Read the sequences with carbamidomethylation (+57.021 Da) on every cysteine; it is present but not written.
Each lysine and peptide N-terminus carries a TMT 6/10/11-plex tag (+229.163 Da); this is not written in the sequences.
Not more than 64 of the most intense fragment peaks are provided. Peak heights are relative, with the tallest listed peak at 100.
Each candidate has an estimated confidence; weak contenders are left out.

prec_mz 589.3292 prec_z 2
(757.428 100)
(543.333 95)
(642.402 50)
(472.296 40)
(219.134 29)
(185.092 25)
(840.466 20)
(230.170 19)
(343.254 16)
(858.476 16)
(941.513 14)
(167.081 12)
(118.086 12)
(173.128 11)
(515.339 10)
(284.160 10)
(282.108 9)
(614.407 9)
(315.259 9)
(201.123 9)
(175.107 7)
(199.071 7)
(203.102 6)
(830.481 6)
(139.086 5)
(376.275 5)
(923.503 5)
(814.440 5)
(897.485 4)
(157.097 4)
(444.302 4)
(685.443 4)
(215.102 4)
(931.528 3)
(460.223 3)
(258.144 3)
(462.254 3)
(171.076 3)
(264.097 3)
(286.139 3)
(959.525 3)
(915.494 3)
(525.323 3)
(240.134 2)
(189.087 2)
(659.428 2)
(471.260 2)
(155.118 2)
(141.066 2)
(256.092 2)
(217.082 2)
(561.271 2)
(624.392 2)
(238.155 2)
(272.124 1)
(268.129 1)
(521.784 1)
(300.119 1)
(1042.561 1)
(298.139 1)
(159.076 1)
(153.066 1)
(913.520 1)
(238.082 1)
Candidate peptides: {"IEAVDTTTV": 0.99}
Elemental formula: C48[13C]4H89N10[15N]O19
Calculated monoisotopic mass: 1176.6441 Da
Mass error: -0.2 ppm
Explained intensity: 81%
Protein's organism: Drosophila melanogaster
Peak annotations:
(757.428 100) = b5
(543.333 95) = b3
(642.402 50) = b4
(472.296 40) = b2
(219.134 29) = y2
(185.092 25) = int(TT-H2O)
(840.466 20) = b6-H2O
(230.170 19) = intact tag
(343.254 16) = b1
(858.476 16) = b6
(941.513 14) = b7-H2O
(167.081 12) = ?
(118.086 12) = y1
(173.128 11) = ?
(515.339 10) = a3
(284.160 10) = ?
(282.108 9) = ?
(614.407 9) = a4
(315.259 9) = a1
(201.123 9) = y2-H2O
(175.107 7) = int(TT-CO)
(199.071 7) = int(DT-H2O)
(203.102 6) = int(TT)
(830.481 6) = a6
(139.086 5) = ?
(376.275 5) = ?
(923.503 5) = ?
(814.440 5) = ?
(897.485 4) = ?
(157.097 4) = ?
(444.302 4) = a2
(685.443 4) = ?
(215.102 4) = int(VD)
(931.528 3) = a7
(460.223 3) = ?
(258.144 3) = ?
(462.254 3) = ?
(171.076 3) = ?
(264.097 3) = ?
(286.139 3) = int(AVD)
(959.525 3) = b7
(915.494 3) = ?
(525.323 3) = b3-H2O
(240.134 2) = ?
(189.087 2) = int(DT-CO)
(659.428 2) = ?
(471.260 2) = ?
(155.118 2) = ?
(141.066 2) = ?
(256.092 2) = ?
(217.082 2) = int(DT)
(561.271 2) = ?
(624.392 2) = b4-H2O
(238.155 2) = ?
(272.124 1) = ?
(268.129 1) = ?
(521.784 1) = ?
(300.119 1) = ?
(1042.561 1) = b8-H2O
(298.139 1) = ?
(159.076 1) = ?
(153.066 1) = ?
(913.520 1) = ?
(238.082 1) = ?

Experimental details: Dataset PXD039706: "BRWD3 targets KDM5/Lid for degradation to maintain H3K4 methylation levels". Source organism: Drosophila melanogaster. Digest: trypsin. Fragment spectra were generated by HCD and measured on Orbitrap Fusion.